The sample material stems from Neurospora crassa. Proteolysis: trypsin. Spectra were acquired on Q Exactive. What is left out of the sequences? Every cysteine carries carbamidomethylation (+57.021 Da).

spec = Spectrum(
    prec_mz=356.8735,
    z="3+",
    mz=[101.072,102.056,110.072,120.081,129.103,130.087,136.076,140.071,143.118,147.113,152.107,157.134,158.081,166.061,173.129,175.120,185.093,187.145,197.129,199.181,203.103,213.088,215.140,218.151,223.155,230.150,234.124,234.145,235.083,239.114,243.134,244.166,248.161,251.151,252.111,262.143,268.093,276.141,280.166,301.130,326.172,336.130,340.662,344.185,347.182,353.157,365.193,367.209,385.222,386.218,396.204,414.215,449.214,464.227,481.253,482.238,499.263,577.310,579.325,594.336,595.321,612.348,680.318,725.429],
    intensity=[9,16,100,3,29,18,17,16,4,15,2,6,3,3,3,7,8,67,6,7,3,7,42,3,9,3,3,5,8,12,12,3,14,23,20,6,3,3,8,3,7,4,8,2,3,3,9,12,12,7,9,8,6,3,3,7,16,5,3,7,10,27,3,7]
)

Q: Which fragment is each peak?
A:
m/z 147.113: y_1 +K
m/z 248.161: y_2 +T
m/z 385.222: y_3 +H
m/z 499.263: y_4 +N
m/z 612.348: y_5 +L
m/z 725.429: y_6 +L
m/z 243.134: b_2 +LE
m/z 344.185: b_3 +T
m/z 129.103: y_1-H2O
m/z 130.087: y_1-NH3
m/z 230.150: y_2-H2O
m/z 367.209: y_3-H2O
m/z 481.253: y_4-H2O
m/z 482.238: y_4-NH3
m/z 594.336: y_5-H2O
m/z 595.321: y_5-NH3
m/z 326.172: b_3-H2O
m/z 215.140: a_2
m/z 239.114: HT internal
m/z 252.111: NH internal
m/z 353.157: NHT internal
m/z 365.193: LNH internal
m/z 102.056: immonium E
m/z 110.072: immonium H

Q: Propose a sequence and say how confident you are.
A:
#1 LETLLNHTK: 0.99